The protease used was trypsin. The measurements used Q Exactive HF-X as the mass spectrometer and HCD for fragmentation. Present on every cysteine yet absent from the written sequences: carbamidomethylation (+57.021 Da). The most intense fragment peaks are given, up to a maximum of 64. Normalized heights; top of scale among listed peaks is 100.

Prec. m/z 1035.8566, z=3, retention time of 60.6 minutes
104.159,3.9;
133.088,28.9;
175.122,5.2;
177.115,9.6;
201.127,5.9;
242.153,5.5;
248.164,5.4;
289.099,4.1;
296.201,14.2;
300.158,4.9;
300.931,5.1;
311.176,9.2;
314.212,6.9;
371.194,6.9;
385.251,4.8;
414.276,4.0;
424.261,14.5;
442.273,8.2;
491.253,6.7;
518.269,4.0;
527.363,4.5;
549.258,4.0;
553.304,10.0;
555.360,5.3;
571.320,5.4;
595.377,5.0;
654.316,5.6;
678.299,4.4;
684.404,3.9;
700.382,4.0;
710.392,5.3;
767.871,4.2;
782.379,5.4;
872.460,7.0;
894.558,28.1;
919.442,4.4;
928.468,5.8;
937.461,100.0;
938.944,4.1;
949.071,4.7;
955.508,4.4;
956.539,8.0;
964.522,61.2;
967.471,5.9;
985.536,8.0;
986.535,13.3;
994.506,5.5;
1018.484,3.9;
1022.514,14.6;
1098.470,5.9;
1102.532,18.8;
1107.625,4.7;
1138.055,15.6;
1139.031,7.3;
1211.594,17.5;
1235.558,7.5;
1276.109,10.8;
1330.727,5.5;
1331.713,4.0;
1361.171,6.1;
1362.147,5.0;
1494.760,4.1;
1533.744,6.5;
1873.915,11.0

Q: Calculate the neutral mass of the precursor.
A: Mass (neutral) 3104.548 Da, computed as (m/z − 1.00728) × 3.

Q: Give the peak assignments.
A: y20^2 = 937.461; y23^2 = 1102.532; y25^2 = 1211.594; y24^2 = 1138.055; y22^2 = 1022.514; b5-H2O = 424.261; b3-H2O = 296.201; y20 = 1873.915; y26^2 = 1276.109; b5 = 442.273; y12 = 1235.558; b3 = 314.212; y5 = 491.253; y16 = 1533.744; y28^2 = 1361.171; b2 = 201.127; y10 = 967.471; y6 = 654.316; int LAG = 242.153; y2 = 248.164; y8 = 782.379; b6 = 555.360; int GLE = 300.158; b4 = 385.251; a6 = 527.363; int ACG = 289.099; a5 = 414.276; b7 = 684.404

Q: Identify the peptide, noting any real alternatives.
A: LSLAGLEFACGIPGSVGGALHMNAGAYGGETK - very high

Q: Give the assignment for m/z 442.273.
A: At m/z 442.273: b5, corresponding to the first 5 residues (LSLAG), charge 1+.

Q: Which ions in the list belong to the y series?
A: y2, y5, y6, y8, y10, y12, y16, y20, y22, y23, y24, y25, y26 and y28.